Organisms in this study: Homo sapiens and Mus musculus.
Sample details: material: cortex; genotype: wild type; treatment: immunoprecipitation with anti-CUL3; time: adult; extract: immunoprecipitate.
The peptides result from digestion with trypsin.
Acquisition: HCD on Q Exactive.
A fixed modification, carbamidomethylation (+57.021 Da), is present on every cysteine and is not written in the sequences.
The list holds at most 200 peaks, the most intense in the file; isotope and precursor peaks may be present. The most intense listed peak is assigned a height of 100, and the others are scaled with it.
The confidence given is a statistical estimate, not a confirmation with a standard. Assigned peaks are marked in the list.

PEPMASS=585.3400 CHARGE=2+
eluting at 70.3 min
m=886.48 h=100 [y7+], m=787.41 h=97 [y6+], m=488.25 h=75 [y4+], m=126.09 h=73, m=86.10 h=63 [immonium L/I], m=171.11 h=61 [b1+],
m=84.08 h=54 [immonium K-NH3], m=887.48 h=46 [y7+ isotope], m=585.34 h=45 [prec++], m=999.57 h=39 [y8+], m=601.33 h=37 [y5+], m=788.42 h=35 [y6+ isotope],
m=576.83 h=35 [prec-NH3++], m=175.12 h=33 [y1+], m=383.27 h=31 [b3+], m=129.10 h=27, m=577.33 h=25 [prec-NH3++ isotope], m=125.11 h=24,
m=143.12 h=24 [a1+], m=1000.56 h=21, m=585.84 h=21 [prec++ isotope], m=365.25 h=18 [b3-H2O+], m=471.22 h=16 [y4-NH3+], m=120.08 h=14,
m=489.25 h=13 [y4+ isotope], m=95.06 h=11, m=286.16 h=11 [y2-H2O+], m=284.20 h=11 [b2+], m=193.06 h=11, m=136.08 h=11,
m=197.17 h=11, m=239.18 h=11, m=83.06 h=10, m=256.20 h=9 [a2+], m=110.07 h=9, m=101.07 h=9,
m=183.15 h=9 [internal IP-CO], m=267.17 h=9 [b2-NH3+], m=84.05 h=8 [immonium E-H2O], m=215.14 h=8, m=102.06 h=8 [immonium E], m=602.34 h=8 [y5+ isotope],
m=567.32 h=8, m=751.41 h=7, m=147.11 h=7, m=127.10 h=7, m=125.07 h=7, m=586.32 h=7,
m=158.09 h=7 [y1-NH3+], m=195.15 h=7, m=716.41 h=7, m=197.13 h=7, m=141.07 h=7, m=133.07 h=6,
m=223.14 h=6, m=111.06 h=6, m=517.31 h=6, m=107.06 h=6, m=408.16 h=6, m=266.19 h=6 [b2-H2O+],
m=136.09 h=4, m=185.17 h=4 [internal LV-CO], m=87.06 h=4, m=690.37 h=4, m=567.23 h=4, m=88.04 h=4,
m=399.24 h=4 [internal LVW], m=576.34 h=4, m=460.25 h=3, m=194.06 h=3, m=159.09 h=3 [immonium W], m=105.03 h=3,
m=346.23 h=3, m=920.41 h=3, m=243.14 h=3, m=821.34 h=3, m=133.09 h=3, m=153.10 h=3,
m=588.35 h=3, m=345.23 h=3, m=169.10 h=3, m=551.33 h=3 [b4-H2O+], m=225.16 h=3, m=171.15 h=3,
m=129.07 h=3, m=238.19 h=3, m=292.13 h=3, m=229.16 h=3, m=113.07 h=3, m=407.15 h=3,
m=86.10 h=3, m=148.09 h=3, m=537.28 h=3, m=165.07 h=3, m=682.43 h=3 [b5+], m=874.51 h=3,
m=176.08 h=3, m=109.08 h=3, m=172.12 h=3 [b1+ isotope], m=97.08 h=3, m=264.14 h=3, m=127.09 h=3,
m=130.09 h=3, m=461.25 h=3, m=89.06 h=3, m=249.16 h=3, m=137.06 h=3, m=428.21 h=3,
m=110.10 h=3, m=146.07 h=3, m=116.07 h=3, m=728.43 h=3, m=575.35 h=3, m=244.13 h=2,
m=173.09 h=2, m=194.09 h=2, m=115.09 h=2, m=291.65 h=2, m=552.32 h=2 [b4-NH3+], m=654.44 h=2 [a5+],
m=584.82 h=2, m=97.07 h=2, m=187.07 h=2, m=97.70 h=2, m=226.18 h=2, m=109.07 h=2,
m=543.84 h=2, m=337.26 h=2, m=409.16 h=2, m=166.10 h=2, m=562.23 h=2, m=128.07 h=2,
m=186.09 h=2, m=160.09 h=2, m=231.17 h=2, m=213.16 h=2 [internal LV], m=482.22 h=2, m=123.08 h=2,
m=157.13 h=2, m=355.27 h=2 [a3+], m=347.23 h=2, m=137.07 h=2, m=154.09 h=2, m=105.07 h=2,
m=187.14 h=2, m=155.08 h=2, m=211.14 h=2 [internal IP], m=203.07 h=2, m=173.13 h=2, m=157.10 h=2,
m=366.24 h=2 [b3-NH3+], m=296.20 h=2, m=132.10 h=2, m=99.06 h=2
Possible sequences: {"[+42.0106]-KLVWIPSER": "90%"}
Molecular formula: C55H88N14O14 | Theoretical neutral mass: 1168.6604 Da | Precursor mass error: +4.3 ppm | Bond coverage: 6 of 8 | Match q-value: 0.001 | Observed mass: 1168.665 Da